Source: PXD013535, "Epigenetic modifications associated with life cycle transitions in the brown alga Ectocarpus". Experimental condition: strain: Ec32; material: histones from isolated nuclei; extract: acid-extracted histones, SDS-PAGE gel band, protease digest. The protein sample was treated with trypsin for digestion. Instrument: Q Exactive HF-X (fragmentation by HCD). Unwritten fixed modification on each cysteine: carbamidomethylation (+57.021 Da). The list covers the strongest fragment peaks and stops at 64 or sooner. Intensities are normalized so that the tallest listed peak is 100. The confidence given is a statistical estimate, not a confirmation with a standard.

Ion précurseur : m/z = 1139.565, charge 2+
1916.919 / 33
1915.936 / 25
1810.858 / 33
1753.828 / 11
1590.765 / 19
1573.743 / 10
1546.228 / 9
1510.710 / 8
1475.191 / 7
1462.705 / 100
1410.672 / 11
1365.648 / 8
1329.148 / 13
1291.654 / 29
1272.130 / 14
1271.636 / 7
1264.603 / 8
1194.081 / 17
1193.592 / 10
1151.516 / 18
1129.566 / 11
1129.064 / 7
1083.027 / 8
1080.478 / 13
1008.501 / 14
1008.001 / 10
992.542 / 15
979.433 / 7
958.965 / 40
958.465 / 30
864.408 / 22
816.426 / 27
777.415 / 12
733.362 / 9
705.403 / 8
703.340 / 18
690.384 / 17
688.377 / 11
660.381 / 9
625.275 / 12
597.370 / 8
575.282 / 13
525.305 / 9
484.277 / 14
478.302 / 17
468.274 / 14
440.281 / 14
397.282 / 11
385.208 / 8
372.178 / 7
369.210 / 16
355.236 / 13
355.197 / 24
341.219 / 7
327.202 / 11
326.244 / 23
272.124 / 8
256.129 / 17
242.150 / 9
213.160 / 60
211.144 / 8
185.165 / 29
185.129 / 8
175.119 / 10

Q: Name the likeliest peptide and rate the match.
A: IPSAVGYQPTLATDMGMLQER
Estimated probability: 99%

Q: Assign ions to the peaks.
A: 1462.705 y13, 1810.858 y16, 816.426 b8, 355.197 internal PSAV, 864.408 y7, 1590.765 y14, 1151.516 y10, 256.129 internal PSA, 369.210 b4, 484.277 internal PTLAT, 1080.478 y9, 575.282 internal PSAVGY, 688.377 b7, 1753.828 y15, 1573.743 y14-NH3, 175.119 y1, 525.305 b6, 733.362 y6, 1083.027 y20 2+, 1264.603 y11, 211.144 b2, 1365.648 y12, 341.219 a4, 979.433 y8
Probable second peptide in the scan: VLIAAEYNGVELEVPEFNHPSDSKSPDFLAK (3+), giving 213.160 b2, 326.244 b3, 397.282 b4, 478.302 y4, 690.384 y6, 777.415 y7, 992.542 y9, 1291.654 y12